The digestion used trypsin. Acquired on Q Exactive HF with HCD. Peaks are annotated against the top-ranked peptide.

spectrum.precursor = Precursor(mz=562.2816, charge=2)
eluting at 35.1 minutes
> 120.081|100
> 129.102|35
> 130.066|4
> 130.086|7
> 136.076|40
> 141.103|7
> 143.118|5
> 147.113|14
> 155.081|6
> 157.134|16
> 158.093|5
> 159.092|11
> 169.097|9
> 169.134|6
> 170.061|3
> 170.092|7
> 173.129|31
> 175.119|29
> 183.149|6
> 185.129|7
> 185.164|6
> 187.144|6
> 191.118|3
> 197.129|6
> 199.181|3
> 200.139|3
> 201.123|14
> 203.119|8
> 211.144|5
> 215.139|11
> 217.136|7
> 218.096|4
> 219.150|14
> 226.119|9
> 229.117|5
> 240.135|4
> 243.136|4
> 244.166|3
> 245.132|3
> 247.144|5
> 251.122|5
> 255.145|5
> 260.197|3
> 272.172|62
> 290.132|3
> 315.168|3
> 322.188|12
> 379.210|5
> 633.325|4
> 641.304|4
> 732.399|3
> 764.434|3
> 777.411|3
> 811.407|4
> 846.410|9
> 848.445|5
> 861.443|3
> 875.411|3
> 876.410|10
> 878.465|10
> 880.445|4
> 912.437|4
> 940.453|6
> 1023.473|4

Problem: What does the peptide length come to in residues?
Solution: The peptide is 9 residues long.

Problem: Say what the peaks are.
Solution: 175.12 y1 +R, 322.19 y2 +F, 764.43 y6, 878.47 y7 +N, 158.09 y1-NH3, 861.44 y7-NH3, 218.10 a2, 120.08 Imm-F

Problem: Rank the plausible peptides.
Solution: NMNTLLDFR (98%)
Another precursor seems to contribute: AIEAVFDGFR (2+, m/z 562.79): 185.13 b2, 379.21 y3, 641.30 y5, 811.41 y7, 940.45 y8